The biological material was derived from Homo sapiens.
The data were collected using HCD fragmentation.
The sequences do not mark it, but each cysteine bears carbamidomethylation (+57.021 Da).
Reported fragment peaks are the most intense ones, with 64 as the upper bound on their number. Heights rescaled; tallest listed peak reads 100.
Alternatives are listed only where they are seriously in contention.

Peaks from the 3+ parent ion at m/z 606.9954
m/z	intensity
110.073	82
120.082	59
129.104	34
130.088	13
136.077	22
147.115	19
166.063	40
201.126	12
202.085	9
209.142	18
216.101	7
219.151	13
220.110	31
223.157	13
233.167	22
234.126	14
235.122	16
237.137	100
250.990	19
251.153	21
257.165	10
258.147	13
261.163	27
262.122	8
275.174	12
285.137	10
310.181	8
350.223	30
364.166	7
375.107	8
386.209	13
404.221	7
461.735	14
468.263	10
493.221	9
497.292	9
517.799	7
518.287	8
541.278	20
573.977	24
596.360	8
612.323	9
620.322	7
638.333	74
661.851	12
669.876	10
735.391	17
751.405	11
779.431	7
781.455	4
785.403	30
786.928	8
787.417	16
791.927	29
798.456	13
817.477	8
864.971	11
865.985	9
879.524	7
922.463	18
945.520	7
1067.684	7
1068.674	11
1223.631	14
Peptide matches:
1. VHLFVSTLHFPHEQK [high]
PTMs: none | Chemical formula: C86H127N23O21 | Calculated monoisotopic mass: 1817.9577 Da | Protein: Torsin-1B (TOR1B, O14657) | Position in protein: 136-150 | Observed mass: 1817.964 Da
Peak labels:
b2+: 237.137
imm. H: 110.073
y5+: 638.333
imm. F: 120.082
y1-H2O+: 129.104
b3+: 350.223
y6+: 785.403
y13++: 791.927
int. LF: 261.163
y14+++: 573.977
int. LF-CO: 233.167
int. HL: 251.153
y4+: 541.278
y1+: 147.115
y7+: 922.463
a2+: 209.142
y12++: 735.391
int. PH: 235.122
y10+: 1223.631
y7++: 461.735
y2-NH3+: 258.147
y1-NH3+: 130.088
y3-H2O+: 386.209
int. HL-CO: 223.157
y2+: 275.174
y11++: 661.851
int. HF: 285.137
y2-H2O+: 257.165
b4+: 497.292
y10++: 612.323
b5+: 596.360
int. PHE: 364.166
y5-H2O+: 620.322
b8-H2O+: 879.524
b9++: 517.799
y3+: 404.221